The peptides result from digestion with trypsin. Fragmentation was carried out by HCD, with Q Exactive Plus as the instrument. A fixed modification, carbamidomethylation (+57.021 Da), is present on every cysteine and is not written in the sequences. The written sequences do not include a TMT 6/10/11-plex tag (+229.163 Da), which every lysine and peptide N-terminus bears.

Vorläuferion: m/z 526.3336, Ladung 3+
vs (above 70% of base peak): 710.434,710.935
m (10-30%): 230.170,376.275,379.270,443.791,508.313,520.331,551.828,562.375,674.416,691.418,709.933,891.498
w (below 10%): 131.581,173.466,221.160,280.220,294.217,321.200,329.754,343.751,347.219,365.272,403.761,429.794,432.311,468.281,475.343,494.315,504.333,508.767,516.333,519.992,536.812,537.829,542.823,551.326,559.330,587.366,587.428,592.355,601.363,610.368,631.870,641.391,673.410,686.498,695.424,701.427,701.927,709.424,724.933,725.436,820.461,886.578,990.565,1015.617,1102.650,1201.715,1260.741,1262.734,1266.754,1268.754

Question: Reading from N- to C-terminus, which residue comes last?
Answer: Residue: lysine (K).

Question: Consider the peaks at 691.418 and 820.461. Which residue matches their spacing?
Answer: Between the peaks lies a gap of 129.043, matching glutamate (E), for which the residue mass is 129.043.

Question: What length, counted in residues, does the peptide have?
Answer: 8 residues.

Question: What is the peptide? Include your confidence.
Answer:
- KVAEESVK, probability 0.99

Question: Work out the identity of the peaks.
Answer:
mz,ion
230.170,intact tag
294.217,b1(2+)
343.751,b2(2+)
376.275,y1
379.270,b3(2+)
443.791,b4(2+)
475.343,y2
508.313,b5(2+)
520.331,precursor-18(3+)
542.823,b6-18(2+)
551.828,b6(2+)
562.375,y3
587.428,b1
592.355,b7-18(2+)
601.363,b7(2+)
673.410,y4-18
686.498,b2
691.418,y4
820.461,y5
886.578,b4
891.498,y6
990.565,y7
1015.617,b5
1102.650,b6
1201.715,b7

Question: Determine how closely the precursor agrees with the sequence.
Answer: Error -0.9 ppm vs. calculated m/z 526.3341.